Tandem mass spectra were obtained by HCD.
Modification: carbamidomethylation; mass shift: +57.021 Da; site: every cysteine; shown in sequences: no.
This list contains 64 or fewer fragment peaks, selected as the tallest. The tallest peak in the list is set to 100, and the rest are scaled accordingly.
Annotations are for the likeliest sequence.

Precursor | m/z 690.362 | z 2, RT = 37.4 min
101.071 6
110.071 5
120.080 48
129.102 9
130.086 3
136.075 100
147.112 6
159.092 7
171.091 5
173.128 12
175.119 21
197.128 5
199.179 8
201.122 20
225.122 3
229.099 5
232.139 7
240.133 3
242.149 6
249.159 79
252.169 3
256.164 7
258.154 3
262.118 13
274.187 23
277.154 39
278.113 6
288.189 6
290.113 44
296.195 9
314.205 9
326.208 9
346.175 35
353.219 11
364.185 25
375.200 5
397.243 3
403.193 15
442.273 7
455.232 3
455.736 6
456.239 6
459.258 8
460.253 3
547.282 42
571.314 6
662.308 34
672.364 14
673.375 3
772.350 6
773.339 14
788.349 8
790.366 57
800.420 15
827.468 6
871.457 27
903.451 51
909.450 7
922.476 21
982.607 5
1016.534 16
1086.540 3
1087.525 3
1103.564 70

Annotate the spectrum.
175.119 (y1 +R); 274.187 (y2 +V); 460.253 (y4 +GE); 547.282 (y5 +S); 662.308 (y6 +D); 790.366 (y7 +Q); 903.451 (y8 +L); 1016.534 (y9 +L); 1103.564 (y10 +S); 277.154 (b2 +YL); 364.185 (b3 +S); 772.350 (y7-H2O); 773.339 (y7-NH3); 1086.540 (y10-NH3); 346.175 (b3-H2O); 459.258 (b4-H2O); 249.159 (a2); 173.128 (internal LS-CO); 201.122 (internal LS); 242.149 (internal LQ); 296.195 (internal LSL-H2O); 314.205 (internal LSL); 101.071 (immonium Q); 136.075 (immonium Y)

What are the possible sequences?
  YLSLLQDSGEVR | 99%

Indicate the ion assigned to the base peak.
m/z 136.075 is identified as immonium Y, representing the immonium ion of tyrosine.

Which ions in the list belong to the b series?
b2 and b3.

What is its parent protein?
Eukaryotic translation initiation factor 5A-1 (EIF5A, P63241), residues 98 to 109.

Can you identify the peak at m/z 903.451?
At m/z 903.451: y8, corresponding to the last 8 residues (LQDSGEVR), charge 1+.